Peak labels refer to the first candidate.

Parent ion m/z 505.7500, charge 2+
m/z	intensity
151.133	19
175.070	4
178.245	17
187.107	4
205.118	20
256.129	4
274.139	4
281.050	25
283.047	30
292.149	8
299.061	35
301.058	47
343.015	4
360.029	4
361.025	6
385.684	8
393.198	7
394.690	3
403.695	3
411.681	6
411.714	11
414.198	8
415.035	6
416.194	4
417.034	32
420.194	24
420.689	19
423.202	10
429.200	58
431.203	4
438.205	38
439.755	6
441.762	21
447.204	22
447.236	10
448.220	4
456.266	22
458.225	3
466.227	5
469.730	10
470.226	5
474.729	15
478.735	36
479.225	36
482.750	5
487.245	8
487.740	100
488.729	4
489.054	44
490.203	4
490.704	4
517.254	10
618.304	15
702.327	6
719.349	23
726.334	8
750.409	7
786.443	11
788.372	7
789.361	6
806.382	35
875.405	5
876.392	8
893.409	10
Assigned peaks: 187.11 -> y(2)-H2O, 205.12 -> y(2), 274.14 -> y(3)-H2O, 292.15 -> y(3), 393.20 -> y(4), 394.69 -> b(7)-H2O++, 403.70 -> b(7)++, 438.21 -> b(8)-H2O++, 517.25 -> b(4), 618.30 -> b(5), 702.33 -> b(6)-NH3, 719.35 -> b(6), 726.33 -> y(7), 788.37 -> b(7)-H2O, 789.36 -> b(7)-NH3, 806.38 -> b(7), 875.41 -> b(8)-H2O, 876.39 -> b(8)-NH3, 893.41 -> b(8)
Best match: QRMTTTSSV (prob. 99%)
Elemental formula: C39H71N13O16S
Share of listed intensity explained: 22%
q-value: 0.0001
Order not fixed by the main ion series: Q1-R2, M3-T4

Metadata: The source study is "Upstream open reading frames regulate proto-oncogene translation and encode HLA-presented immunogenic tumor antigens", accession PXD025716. Source organism: Homo sapiens. Sample details: material: CD34-enriched hematopoietic progenitor cells from mobilized blood; clinical group: benign (no hematological malignancy); extract: HLA class I peptides (W6/32 immunoaffinity); method: nano-LC-MS/MS, Orbitrap Fusion Lumos, CID, positive. No enzymatic digestion preceded the measurement of these peptides. Dissociation method: CID.